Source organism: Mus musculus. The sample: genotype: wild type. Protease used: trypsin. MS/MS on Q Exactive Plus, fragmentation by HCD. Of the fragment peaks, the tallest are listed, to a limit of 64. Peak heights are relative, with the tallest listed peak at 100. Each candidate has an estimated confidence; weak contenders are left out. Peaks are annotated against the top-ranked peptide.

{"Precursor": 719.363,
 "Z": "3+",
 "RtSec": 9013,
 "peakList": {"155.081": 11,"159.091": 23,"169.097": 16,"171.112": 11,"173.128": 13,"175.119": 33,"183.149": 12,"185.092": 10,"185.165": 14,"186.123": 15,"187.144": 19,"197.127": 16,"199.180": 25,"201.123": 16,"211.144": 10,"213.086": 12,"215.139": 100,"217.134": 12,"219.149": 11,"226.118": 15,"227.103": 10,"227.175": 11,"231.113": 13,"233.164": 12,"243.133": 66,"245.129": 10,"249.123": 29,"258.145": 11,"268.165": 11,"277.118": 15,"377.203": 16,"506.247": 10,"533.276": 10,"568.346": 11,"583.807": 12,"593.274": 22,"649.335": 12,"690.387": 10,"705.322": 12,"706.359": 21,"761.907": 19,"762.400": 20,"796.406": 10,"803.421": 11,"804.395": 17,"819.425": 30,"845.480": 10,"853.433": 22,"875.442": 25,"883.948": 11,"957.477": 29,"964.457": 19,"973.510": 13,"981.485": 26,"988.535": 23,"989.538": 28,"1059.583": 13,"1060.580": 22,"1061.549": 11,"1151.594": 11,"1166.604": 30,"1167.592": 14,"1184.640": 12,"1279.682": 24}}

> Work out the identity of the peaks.
377.203 = y3 +TEK | 506.247 = y4 +E | 593.274 = y5 +S | 706.359 = y6 +L | 853.433 = y7 +F | 981.485 = y8 +Q | 1166.604 = y9 +K[Carbamidomethyl] | 583.807 = y9 2+ | 1279.682 = y10 +L | 761.907 = y13 2+ +GSV | 819.425 = y14 2+ +D | 883.948 = y15 2+ +E | 957.477 = y16 2+ +F | 243.133 = b2 +LE | 258.145 = y2-H2O | 964.457 = y8-NH3 | 875.442 = y15-NH3 2+ | 215.139 = a2 | 173.128 = int. LS-CO | 201.123 = int. LS | 249.123 = int. EF-CO | 277.118 = int. EF

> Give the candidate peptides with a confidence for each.
LEFEDGSVLK[Carbamidomethyl]QFLSETEK (confidence 0.90)

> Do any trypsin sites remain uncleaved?
It has none.

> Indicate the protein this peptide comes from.
Ubiquitin carboxyl-terminal hydrolase isozyme L1 (Uchl1, Q9R0P9), residues 106 to 123.